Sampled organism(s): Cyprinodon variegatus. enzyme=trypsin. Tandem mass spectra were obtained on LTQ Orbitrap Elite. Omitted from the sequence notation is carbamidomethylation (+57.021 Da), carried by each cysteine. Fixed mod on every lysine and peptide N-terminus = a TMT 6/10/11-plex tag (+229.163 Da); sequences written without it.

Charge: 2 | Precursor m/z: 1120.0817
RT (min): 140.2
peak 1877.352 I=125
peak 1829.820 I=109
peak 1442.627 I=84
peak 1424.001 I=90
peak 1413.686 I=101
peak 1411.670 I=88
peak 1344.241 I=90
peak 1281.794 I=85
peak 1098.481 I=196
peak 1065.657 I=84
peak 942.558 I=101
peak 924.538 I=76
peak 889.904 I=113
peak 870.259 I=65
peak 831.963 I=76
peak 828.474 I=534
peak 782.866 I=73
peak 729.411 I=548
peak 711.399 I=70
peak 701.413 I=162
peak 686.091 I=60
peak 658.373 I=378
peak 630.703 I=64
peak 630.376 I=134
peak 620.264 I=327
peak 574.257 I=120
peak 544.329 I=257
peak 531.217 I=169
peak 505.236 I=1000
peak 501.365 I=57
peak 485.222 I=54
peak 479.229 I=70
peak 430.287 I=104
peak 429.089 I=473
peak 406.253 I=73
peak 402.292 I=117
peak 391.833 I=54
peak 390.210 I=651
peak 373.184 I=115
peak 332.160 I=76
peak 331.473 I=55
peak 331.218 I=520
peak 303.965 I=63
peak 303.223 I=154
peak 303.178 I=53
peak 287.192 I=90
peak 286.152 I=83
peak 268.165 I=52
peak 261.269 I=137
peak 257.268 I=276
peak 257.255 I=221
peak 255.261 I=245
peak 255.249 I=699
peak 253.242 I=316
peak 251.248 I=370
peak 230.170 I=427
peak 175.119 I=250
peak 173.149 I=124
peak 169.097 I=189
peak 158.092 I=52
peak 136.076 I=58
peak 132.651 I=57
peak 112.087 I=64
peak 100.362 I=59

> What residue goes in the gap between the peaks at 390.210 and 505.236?
That is a gap of 115.026, so it matches aspartate (D) (residue mass 115.027).

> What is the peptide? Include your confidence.
TVNNAVITVPAYFN[Deamidated]DSQR (firm)

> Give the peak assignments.
112.087 = R-NH3 immonium | 136.076 = Y immonium | 158.092 = y1-NH3 | 169.097 = PA internal | 175.119 = y1 | 230.170 = cleaved tag | 268.165 = VPA internal | 286.152 = y2-NH3 | 303.178 = y2 | 303.223 = a1 | 331.218 = b1 | 332.160 = PAY internal | 373.184 = y3-NH3 | 390.210 = y3 | 402.292 = a2 | 430.287 = b2 | 479.229 = PAYF internal | 505.236 = y4 | 544.329 = b3 | 620.264 = y5 | 630.376 = a4 | 658.373 = b4 | 701.413 = a5 | 711.399 = b5-H2O | 729.411 = b5 | 828.474 = b6 | 924.538 = b7-NH3 | 1098.481 = y9

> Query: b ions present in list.
b1, b2, b3, b4, b5 and b6.

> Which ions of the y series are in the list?
y1, y2, y3, y4, y5 and y9.